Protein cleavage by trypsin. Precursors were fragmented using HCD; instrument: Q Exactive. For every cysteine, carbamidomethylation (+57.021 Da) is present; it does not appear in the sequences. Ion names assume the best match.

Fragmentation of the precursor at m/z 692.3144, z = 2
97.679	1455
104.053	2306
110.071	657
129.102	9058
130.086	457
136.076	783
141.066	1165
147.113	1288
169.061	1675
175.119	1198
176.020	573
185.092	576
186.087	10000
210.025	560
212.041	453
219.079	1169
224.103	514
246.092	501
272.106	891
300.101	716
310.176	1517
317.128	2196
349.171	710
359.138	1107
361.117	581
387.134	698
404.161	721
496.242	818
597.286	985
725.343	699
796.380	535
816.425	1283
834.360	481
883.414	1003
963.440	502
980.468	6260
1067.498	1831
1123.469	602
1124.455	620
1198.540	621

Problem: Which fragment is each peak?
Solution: {"147.113": "y1", "349.171": "y3", "496.242": "y4", "597.286": "y5", "725.343": "y6", "796.380": "y7", "883.414": "y8", "980.468": "y9", "1067.498": "y10", "1198.540": "y11", "186.087": "b2", "317.128": "b3", "404.161": "b4", "129.102": "y1-H2O", "130.086": "y1-NH3", "963.440": "y9-NH3", "169.061": "b2-NH3", "300.101": "b3-NH3", "387.134": "b4-NH3", "185.092": "SP internal", "219.079": "MS internal", "246.092": "NM internal", "104.053": "M immonium"}

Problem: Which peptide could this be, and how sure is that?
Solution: ANMSPSAQTFSDK (high)

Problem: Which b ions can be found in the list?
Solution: b2, b3 and b4.